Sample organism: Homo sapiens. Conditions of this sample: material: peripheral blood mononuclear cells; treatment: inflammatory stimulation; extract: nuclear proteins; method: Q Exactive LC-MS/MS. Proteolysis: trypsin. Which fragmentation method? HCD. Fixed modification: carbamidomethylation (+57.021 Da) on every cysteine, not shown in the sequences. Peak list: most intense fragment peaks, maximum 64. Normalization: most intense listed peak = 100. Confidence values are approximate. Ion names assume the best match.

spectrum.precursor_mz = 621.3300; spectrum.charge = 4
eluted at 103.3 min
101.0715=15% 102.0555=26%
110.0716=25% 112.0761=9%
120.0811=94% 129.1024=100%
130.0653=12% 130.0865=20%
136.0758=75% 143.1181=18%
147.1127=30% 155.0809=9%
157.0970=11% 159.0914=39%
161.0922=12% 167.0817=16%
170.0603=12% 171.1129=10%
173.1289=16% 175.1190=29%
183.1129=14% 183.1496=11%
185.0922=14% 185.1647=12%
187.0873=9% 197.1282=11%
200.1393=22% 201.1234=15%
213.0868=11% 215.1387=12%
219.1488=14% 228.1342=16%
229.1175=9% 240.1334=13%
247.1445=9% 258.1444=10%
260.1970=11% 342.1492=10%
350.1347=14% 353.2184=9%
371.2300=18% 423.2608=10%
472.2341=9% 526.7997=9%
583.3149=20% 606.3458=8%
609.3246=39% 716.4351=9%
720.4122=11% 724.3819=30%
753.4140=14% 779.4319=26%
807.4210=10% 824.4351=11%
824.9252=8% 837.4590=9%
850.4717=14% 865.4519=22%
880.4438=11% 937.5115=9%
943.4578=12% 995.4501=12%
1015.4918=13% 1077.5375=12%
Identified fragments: 147.1127 y1, 260.1970 y2, 423.2608 y3, 609.3246 y5, 779.4319 y7, 850.4717 y8, 937.5115 y9, 258.1444 b2, 371.2300 b3, 583.3149 b5, 724.3819 b13^2+, 880.4438 b17^2+, 129.1024 y1-H2O, 130.0865 y1-NH3, 240.1334 b2-H2O, 353.2184 b3-H2O, 807.4210 b15-H2O^2+, 228.1342 internal GLG, 350.1347 internal GEY, 101.0715 Q immonium, 102.0555 E immonium, 136.0758 Y immonium
Top hit: KELPDPSQRPLGEPSAGLGEYLK via the M+1 peak
How sure: fairly confident, 90%
Other candidates: -
Molecular formula: C110H177N29O36 | Theoretical neutral mass: 2480.2911 Da | Protein's organism: Homo sapiens | Neutral mass: 2481.291 Da (M+1 peak) | Residues the ladder does not order: K1-E2, P4-D5, P6-E13, G19-E20